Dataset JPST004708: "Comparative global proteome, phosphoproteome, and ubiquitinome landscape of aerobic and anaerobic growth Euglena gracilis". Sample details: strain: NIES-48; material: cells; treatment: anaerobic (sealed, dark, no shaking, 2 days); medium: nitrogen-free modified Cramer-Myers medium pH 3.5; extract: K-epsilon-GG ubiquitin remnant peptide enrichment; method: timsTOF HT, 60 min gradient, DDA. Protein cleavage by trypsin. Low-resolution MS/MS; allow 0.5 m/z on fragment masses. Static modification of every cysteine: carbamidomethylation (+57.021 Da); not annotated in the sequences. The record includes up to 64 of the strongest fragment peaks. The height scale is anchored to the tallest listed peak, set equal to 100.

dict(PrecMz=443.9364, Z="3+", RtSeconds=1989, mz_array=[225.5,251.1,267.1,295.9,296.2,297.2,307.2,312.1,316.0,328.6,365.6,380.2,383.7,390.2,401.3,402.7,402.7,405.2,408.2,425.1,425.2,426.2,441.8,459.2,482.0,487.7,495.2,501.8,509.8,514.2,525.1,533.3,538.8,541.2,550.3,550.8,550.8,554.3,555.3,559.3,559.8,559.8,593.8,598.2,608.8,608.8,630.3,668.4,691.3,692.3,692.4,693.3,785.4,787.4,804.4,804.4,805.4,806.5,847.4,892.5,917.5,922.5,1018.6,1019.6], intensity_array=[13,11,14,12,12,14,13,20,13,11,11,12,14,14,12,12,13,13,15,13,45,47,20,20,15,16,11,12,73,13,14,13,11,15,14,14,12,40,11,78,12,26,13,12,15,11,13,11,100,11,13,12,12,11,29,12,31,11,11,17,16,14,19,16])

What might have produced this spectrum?
LVVTLLHELHR
Estimated probability: 99%
Could also be: n/a

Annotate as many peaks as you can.
y(5)+ 691.3
y(9)++ 559.3
y(8)++ or b(9)++ 509.8
y(3)+ 425.2
y(4)+ 554.3
y(6)+ 804.4
y(2)+ 312.1
y(7)++ 459.2
y(8)+ or b(9)+ 1018.6
y(7)+ 917.5
y(10)++ 608.8
y(3)-NH3+ 408.2
y(6)++ 402.7
y(4)+ isotope 555.3
y(5)+ isotope 692.3